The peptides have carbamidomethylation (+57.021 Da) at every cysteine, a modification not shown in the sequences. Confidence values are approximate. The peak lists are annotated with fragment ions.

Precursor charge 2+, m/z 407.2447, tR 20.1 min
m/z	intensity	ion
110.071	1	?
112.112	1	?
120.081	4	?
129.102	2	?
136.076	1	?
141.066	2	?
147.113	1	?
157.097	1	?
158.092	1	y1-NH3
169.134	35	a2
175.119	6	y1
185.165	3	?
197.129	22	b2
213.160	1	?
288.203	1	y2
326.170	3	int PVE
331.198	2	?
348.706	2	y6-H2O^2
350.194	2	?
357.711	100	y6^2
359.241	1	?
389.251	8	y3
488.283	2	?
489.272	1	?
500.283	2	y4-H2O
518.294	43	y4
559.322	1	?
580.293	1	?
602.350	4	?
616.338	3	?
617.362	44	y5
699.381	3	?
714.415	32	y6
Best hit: VPVETLR - secure, 99%
PTMs: none; Elemental formula: C36H64N10O11; Precursor mass error: -0.9 ppm; Backbone bonds with an ion: 6 of 6; Neutral mass: 812.475 Da; Residues whose order the peaks leave open: none

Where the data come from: The sample was digested using trypsin. Fragmentation by HCD; spectra measured on Orbitrap Exploris 480.